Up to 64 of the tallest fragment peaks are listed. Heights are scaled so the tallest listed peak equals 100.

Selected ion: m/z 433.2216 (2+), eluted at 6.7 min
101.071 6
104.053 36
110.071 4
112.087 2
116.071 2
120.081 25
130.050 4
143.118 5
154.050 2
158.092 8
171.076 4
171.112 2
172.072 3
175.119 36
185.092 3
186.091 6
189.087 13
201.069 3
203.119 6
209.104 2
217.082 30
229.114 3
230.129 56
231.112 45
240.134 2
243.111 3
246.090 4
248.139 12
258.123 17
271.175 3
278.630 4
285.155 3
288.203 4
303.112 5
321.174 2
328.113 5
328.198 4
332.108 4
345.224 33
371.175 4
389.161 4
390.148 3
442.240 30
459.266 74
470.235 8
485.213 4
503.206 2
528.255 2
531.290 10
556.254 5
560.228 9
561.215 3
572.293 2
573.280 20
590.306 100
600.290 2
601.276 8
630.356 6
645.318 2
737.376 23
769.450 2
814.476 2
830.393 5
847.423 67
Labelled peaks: y1 175.119, y2 288.203, y3 345.224, y4 459.266, y5 590.306, y6 737.376, y1-NH3 158.092, y2-NH3 271.175, y3-NH3 328.198, y4-NH3 442.240, y5-NH3 573.280, b2-H2O 258.123, b3-H2O 389.161, b3-NH3 390.148, b4-H2O 503.206, b5-H2O 560.228, b5-NH3 561.215, a1 101.071, a2 248.139, int(GI-CO) 143.118, int(GI) 171.112, int(NG) 172.072, int(MN) 246.090, int(NGI) 285.155, int(MNG) 303.112, M immonium 104.053, R-NH3 immonium 112.087, F immonium 120.081
Match: QFMNGIR, probability 0.99
Calculated monoisotopic mass: 864.4276 Da | Mass error: +1.2 ppm | Bond coverage: 6 of 6 | Order not shown by the fragments: none

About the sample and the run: Experimental condition: material: cells. Protease for the digest: trypsin. Spectra were acquired on Orbitrap Fusion Lumos.